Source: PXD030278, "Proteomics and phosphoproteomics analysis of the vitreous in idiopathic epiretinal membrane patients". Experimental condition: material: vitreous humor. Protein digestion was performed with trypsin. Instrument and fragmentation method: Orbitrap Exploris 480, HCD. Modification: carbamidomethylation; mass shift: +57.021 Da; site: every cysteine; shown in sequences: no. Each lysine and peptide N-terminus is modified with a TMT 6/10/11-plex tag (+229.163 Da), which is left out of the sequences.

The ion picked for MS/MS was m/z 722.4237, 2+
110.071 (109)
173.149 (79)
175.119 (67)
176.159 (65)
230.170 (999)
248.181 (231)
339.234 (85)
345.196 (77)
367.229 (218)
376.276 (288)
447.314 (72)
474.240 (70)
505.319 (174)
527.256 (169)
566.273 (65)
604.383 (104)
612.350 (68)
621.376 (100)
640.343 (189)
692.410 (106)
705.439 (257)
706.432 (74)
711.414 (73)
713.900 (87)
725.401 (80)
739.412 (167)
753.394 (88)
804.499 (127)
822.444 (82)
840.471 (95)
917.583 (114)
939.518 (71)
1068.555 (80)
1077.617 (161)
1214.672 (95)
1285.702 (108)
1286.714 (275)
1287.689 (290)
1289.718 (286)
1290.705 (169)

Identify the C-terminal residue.
Lysine (K).

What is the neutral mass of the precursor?
1442.833 Da, obtained as 2 × (m/z − 1.00728).

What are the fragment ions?
m/z 110.071: immonium H
m/z 230.170: intact tag
m/z 339.234: a1
m/z 367.229: b1
m/z 376.276: y1
m/z 474.240: int CLVT
m/z 505.319: y2
m/z 527.256: b2
m/z 604.383: y3
m/z 612.350: a3
m/z 640.343: b3
m/z 705.439: y4
m/z 711.414: a4
m/z 713.900: parent-NH3^2
m/z 739.412: b4
m/z 804.499: y5
m/z 822.444: b5-H2O
m/z 840.471: b5
m/z 917.583: y6
m/z 939.518: b6
m/z 1068.555: b7
m/z 1077.617: y7

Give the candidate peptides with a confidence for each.
HCLVTVEK 99%